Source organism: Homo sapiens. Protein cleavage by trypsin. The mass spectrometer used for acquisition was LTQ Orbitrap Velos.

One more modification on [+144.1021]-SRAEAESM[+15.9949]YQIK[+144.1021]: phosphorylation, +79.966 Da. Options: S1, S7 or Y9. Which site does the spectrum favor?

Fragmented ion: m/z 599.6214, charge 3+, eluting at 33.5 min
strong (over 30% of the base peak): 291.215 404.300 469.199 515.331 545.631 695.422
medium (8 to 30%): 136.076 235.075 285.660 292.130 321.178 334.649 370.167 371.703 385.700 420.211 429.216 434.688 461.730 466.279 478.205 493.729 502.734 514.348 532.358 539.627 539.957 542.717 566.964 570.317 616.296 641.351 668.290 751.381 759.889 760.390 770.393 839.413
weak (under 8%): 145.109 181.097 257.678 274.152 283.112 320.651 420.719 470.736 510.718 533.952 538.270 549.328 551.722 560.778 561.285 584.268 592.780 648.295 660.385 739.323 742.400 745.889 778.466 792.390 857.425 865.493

Assigned site S1: [+144.1021]-S[+79.9663]RAEAESM[+15.9949]YQIK[+144.1021]. S1 accounts for b4++ at 334.649, b5++ at 370.167 and b6++ at 434.688, which S7 cannot do. The site that agrees with b4++ at 334.649, b6++ at 434.688 and y4 at 695.422 is S1 and not Y9.

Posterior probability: 99%
Assigned peaks:
y1	291.215
y2	404.300
y3-NH3	515.331
y4	695.422
b7-H2O++	469.199
immonium Y	136.076
b6-H3PO4	770.393
b7-H3PO4++	429.216
y3	532.358
b6++	434.688
y9+++	420.211
b6-H3PO4++	385.700
b8-H3PO4++	502.734
y3-H2O	514.348
b4++	334.649
b5++	370.167
b7++	478.205
b5-H3PO4	641.351
b8-H2O++	542.717
b4-H3PO4	570.317
internal YQ	292.130
internal SM[+15.9949]	235.075
parent-H3PO4+++	566.964
b4-H3PO4++	285.660
b5-H3PO4++	321.178
b4	668.290
intact tag	145.109
b5	739.323
b10-H3PO4++	648.295
b7-H3PO4	857.425
y6-CH4SO	865.493
y5-CH4SO	778.466
b8++	551.722
b9-H3PO4++	584.268